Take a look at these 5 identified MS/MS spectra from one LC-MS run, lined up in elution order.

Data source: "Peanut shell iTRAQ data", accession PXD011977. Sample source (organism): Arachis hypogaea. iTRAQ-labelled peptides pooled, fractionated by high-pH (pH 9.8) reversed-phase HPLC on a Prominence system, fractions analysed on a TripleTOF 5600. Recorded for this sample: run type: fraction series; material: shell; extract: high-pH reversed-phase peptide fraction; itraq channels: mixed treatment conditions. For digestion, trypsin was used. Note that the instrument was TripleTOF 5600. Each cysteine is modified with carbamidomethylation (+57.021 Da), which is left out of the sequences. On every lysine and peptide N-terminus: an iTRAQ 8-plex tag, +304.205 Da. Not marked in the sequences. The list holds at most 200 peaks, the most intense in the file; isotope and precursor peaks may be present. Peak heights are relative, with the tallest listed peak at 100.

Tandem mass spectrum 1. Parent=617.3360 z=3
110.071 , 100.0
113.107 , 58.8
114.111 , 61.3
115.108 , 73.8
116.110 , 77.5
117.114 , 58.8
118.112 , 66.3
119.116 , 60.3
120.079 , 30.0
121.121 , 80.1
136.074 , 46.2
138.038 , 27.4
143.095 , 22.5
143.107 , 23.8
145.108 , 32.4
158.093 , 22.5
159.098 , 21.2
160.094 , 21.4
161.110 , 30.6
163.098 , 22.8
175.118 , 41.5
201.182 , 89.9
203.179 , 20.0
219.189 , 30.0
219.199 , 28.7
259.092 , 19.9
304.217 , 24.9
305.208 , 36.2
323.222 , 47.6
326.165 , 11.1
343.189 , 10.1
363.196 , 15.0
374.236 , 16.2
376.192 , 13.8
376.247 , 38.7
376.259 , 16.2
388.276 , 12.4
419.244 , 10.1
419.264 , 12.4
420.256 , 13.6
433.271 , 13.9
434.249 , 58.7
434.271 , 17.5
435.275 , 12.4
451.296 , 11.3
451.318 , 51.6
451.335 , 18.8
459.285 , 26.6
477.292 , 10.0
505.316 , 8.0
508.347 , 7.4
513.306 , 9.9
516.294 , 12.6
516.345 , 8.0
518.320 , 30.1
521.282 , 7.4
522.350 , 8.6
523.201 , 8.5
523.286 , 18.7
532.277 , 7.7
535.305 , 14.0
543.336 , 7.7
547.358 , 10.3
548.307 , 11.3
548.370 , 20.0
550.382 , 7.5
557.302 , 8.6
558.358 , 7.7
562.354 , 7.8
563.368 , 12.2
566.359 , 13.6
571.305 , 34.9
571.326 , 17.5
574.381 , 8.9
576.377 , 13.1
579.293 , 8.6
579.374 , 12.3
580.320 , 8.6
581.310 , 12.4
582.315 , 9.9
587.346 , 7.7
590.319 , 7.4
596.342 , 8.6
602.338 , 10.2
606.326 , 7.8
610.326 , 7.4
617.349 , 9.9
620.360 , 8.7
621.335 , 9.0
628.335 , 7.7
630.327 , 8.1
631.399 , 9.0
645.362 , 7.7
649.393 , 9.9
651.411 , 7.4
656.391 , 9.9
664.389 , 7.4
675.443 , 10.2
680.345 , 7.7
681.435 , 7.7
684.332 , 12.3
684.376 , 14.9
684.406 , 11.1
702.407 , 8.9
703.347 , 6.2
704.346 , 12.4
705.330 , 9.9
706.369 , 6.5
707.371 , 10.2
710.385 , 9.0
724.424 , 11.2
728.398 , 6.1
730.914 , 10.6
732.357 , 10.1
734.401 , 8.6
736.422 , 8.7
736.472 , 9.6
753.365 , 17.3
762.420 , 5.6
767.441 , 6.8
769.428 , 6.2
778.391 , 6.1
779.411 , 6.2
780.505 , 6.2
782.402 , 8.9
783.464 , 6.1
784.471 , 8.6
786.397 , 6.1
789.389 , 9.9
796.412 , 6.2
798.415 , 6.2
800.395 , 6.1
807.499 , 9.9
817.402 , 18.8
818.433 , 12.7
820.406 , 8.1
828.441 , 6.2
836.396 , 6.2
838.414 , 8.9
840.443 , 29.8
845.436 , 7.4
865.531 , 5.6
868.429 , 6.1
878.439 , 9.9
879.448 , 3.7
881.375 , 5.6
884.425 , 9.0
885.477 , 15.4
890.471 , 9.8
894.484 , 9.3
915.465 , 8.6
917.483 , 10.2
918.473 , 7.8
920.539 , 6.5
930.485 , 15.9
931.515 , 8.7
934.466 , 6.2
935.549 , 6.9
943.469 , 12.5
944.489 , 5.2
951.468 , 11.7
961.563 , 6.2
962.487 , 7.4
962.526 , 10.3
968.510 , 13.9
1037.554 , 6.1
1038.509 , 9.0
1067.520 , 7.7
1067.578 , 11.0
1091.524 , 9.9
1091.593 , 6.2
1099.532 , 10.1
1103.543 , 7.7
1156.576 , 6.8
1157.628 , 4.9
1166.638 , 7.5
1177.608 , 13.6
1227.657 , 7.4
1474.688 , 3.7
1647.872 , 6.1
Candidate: EHIVHLLANEQSR, 0.99
Modifications: only the fixed ones
Matched intensity: 31%
Bond coverage: 9 of 12
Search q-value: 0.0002
Order not shown by the fragments: A8-E10, Q11-S12
Labelled peaks: 175.12 y1 +R, 704.35 y6, 817.40 y7 +L, 930.49 y8 +L, 1067.58 y9 +H, 1166.64 y10 +V, 434.25 b1 +E, 571.31 b2 +H, 684.41 b3 +I, 783.46 b4 +V, 730.91 b10^2, 158.09 y1-NH3, 800.40 y7-NH3, 656.39 a3, 110.07 H immonium, 113.11 tag reporter, 114.11 tag reporter, 115.11 tag reporter, 116.11 tag reporter, 117.11 tag reporter, 118.11 tag reporter, 119.12 tag reporter, 121.12 tag reporter

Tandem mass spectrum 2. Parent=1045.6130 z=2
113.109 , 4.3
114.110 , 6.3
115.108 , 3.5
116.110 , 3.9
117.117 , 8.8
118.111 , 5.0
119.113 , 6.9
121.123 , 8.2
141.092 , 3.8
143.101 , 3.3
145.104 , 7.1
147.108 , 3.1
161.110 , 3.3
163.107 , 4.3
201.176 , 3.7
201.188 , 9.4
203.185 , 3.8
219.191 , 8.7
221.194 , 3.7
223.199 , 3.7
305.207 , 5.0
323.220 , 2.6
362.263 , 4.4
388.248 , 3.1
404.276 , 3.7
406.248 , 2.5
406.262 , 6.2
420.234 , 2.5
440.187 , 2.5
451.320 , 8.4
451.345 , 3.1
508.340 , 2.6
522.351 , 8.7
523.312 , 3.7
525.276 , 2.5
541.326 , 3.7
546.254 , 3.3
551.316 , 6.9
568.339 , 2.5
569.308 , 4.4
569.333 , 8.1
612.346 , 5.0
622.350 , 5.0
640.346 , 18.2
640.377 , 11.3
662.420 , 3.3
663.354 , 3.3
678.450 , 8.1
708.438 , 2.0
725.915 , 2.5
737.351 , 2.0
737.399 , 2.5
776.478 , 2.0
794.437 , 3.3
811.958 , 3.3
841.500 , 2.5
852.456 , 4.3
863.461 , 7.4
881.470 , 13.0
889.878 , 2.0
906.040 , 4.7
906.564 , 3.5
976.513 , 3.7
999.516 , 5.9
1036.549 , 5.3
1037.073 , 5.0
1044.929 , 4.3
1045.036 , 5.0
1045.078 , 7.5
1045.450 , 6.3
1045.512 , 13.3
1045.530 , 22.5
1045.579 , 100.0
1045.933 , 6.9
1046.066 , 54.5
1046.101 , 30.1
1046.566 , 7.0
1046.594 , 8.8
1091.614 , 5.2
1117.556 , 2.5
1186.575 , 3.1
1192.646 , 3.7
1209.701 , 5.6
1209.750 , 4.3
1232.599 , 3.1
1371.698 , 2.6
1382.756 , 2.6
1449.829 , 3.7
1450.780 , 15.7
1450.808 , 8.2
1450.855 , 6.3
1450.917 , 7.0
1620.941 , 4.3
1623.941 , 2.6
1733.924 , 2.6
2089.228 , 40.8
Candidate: TYAPGSPLTGYGVAK, 0.99
Modifications: only the fixed ones
Matched intensity: 23%
Bond coverage: 11 of 14
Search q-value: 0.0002
Order not shown by the fragments: P4-G5, P7-L8, G12-V13
Labelled peaks: 451.32 y1 +K, 522.35 y2 +A, 678.45 y4 +GV, 841.50 y5 +Y, 1209.70 y9, 1450.81 y12 +PGS, 725.92 y12^2, 406.26 b1 +T, 569.33 b2 +Y, 794.44 b5 +APG, 881.47 b6 +S, 1091.61 b8 +PL, 1192.65 b9 +T, 640.38 y10-NH3^2, 551.32 b2-H2O, 622.35 b3-H2O, 863.46 b6-H2O, 541.33 a2, 1037.07 parent-NH3^2, 113.11 tag reporter, 114.11 tag reporter, 115.11 tag reporter, 116.11 tag reporter, 117.12 tag reporter, 118.11 tag reporter, 119.11 tag reporter

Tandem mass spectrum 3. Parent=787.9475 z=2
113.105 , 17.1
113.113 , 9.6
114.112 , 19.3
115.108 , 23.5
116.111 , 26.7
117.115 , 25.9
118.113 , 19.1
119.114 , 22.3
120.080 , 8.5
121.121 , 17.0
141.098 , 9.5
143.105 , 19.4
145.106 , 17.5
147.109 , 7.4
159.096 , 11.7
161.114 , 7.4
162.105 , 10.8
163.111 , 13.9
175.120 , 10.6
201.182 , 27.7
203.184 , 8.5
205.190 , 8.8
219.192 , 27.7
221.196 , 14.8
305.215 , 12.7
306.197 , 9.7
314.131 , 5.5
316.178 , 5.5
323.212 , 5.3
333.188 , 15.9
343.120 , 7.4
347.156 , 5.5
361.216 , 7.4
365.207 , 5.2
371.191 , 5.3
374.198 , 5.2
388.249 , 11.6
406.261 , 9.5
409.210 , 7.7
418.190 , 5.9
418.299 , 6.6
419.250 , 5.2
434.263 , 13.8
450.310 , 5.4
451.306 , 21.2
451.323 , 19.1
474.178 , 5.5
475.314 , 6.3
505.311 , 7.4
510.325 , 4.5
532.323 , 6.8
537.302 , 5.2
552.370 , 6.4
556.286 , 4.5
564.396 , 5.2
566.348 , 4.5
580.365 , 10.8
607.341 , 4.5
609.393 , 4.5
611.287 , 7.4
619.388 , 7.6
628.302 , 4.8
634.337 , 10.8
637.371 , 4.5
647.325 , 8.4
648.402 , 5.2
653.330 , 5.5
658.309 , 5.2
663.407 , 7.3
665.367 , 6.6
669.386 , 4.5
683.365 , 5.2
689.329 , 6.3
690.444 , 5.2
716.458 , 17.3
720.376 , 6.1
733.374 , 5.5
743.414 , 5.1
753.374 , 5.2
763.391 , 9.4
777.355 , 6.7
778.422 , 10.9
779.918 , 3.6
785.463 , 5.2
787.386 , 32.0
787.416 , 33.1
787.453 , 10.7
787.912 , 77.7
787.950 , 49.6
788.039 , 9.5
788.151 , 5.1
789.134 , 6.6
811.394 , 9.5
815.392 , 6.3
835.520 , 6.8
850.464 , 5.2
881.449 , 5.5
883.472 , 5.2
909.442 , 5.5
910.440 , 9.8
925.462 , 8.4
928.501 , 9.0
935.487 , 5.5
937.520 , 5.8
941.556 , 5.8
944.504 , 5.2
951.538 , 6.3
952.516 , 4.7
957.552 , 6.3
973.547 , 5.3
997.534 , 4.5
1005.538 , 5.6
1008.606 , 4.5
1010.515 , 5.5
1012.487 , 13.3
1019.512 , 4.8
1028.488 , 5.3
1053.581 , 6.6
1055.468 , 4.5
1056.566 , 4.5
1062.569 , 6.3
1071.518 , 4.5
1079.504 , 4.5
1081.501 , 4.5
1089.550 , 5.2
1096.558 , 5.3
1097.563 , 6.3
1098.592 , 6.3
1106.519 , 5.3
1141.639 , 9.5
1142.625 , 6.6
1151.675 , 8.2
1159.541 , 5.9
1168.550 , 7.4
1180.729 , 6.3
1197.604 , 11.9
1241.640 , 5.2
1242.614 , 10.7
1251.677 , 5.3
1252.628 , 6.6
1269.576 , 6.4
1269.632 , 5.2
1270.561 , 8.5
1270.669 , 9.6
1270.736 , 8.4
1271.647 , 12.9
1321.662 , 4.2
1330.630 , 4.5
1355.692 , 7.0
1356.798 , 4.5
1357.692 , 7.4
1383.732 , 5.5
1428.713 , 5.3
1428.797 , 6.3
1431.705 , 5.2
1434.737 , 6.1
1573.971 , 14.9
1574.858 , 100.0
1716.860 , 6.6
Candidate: EAEEFLTK, 0.90
Modifications: only the fixed ones
Matched intensity: 22%
Bond coverage: 6 of 7
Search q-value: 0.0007
Order not shown by the fragments: A2-E3
Labelled peaks: 451.32 y1 +K, 552.37 y2 +T, 941.56 y5 +EFL, 1141.64 y7 +AE, 434.26 b1 +E, 634.34 b3 +AE, 763.39 b4 +E, 910.44 b5 +F, 1053.58 y6-NH3, 1005.54 b6-H2O, 406.26 a1, 787.95 parent^2, 305.22 intact tag, 113.11 tag reporter, 113.11 tag reporter, 114.11 tag reporter, 115.11 tag reporter, 116.11 tag reporter, 117.12 tag reporter, 118.11 tag reporter, 119.11 tag reporter, 121.12 tag reporter

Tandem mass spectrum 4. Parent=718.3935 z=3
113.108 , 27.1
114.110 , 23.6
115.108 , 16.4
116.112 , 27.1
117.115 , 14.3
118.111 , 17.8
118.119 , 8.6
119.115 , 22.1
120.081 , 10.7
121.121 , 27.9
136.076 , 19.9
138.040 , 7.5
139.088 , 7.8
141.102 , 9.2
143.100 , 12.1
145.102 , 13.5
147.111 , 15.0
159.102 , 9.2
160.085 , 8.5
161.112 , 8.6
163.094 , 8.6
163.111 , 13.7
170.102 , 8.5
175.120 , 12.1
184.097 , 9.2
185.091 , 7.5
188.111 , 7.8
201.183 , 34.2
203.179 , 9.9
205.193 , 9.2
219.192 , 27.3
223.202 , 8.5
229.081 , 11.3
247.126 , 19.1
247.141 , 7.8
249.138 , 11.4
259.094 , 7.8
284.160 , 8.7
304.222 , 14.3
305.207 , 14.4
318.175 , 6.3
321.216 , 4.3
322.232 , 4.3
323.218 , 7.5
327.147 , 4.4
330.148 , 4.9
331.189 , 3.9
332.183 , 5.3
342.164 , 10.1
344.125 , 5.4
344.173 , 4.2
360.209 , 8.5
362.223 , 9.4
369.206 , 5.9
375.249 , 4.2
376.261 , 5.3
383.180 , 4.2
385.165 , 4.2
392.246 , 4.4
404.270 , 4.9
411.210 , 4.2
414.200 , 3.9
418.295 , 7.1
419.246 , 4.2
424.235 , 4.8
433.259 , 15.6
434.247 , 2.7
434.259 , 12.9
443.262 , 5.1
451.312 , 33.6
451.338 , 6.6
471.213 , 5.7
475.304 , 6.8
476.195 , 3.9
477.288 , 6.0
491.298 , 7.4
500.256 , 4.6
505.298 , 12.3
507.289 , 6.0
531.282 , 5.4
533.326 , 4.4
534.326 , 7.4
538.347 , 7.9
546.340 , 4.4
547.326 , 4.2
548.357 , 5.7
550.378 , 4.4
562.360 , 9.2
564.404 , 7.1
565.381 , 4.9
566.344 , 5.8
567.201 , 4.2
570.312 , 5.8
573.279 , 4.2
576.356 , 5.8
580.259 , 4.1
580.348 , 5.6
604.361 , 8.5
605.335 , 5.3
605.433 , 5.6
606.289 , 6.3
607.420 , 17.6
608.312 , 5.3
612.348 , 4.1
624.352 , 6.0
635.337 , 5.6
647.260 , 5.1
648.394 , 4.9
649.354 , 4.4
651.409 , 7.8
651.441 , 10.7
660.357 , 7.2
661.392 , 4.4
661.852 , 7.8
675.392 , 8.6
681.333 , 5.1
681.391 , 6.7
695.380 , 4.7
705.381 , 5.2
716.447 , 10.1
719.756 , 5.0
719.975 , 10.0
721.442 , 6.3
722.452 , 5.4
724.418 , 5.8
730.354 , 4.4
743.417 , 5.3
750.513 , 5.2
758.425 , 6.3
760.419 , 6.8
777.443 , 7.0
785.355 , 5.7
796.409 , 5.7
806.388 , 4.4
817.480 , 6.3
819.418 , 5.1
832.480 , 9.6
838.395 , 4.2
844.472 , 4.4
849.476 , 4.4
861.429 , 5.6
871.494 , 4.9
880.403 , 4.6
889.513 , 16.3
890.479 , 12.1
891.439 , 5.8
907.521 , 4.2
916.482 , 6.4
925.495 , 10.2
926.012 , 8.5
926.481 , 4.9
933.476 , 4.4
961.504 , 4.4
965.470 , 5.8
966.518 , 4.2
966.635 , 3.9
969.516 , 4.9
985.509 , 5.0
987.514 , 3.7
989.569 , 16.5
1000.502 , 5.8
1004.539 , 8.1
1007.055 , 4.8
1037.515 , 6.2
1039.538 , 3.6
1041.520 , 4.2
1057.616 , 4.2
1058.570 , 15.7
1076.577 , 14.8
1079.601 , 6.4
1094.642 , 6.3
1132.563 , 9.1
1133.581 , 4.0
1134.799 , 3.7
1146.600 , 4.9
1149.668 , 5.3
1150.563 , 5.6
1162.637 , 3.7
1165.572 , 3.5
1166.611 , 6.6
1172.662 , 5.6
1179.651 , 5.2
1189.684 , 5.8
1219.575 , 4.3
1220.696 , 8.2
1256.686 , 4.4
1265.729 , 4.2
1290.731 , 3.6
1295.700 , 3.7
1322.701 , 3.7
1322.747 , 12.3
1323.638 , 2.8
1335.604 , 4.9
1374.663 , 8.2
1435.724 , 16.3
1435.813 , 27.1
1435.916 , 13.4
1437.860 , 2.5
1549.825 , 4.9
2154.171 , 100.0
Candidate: EAVLNGVSLEDDKR, 0.90
Modifications: only the fixed ones
Matched intensity: 18%
Bond coverage: 9 of 13
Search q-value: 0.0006
Order not shown by the fragments: E1-A2, L4-N5, G6-V7
Labelled peaks: 175.12 y1 +R, 607.42 y2 +K, 419.25 y4^2 +DD, 966.52 y5 +E, 1079.60 y6 +L, 1166.61 y7 +S, 1322.75 y9 +GV, 661.85 y9^2, 1549.83 y11 +LN, 505.30 b2 +EA, 604.36 b3 +V, 624.35 y8-H2O^2, 871.49 b6-NH3, 576.36 a3, 113.11 tag reporter, 114.11 tag reporter, 115.11 tag reporter, 116.11 tag reporter, 117.12 tag reporter, 118.11 tag reporter, 118.12 tag reporter, 119.12 tag reporter, 121.12 tag reporter

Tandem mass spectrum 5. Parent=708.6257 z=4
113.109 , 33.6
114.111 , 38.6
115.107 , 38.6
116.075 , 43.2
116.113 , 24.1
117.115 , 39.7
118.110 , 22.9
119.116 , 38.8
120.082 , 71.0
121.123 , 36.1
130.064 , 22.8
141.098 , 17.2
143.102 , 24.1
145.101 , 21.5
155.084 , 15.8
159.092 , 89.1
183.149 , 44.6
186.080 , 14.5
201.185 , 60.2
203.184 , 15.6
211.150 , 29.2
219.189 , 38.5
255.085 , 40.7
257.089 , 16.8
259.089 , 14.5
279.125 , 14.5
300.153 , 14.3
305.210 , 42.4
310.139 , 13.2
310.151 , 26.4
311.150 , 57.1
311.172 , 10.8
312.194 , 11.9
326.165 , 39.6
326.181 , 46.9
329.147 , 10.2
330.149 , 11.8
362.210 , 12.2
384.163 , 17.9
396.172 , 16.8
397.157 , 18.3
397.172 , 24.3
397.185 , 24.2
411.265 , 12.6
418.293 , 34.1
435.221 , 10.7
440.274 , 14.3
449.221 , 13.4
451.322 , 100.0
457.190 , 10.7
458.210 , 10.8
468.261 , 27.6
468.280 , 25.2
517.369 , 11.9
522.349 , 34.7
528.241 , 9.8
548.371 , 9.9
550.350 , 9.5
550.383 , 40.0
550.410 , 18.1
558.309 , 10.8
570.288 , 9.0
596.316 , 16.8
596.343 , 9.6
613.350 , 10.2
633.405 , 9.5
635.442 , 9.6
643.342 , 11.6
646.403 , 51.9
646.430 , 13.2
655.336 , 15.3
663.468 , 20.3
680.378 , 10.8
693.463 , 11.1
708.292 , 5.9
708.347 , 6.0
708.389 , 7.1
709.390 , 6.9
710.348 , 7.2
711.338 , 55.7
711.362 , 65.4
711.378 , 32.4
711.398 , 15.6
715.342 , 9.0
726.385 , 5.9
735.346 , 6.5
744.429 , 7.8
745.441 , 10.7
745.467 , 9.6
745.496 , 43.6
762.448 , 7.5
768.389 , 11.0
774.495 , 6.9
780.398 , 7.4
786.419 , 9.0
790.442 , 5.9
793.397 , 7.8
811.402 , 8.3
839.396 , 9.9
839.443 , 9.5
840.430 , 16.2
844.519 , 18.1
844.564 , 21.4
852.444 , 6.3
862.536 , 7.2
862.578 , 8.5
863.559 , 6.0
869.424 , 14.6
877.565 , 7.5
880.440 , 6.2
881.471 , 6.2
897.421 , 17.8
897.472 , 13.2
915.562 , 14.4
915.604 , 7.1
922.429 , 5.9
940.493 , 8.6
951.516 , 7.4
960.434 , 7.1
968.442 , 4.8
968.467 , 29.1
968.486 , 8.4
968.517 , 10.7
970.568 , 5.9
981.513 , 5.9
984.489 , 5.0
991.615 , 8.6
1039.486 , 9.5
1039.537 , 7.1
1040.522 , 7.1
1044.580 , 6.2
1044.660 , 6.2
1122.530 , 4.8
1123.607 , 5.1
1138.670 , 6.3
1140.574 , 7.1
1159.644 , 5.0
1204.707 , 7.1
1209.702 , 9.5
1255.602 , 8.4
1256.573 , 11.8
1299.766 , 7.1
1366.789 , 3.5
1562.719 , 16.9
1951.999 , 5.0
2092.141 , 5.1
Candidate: YQDWAATDPLDLFEAQIVK, 0.99
Modifications: only the fixed ones
Matched intensity: 26%
Bond coverage: 14 of 18
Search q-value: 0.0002
Order not shown by the fragments: W4-A5, P9-L10, D11-L12, A15-Q16
Labelled peaks: 451.32 y1 +K, 550.38 y2 +V, 663.47 y3 +I, 862.58 y5 +AQ, 991.62 y6 +E, 1138.67 y7 +F, 1366.79 y9 +DL, 468.28 b1 +Y, 596.34 b2 +Q, 711.36 b3 +D, 968.49 b5 +WA, 1039.54 b6 +A, 1140.57 b7 +T, 1255.60 b8 +D, 774.50 y4-NH3, 440.27 a1, 940.49 a5, 329.15 internal EAQ, 159.09 W immonium, 113.11 tag reporter, 114.11 tag reporter, 115.11 tag reporter, 116.11 tag reporter, 117.12 tag reporter, 118.11 tag reporter, 119.12 tag reporter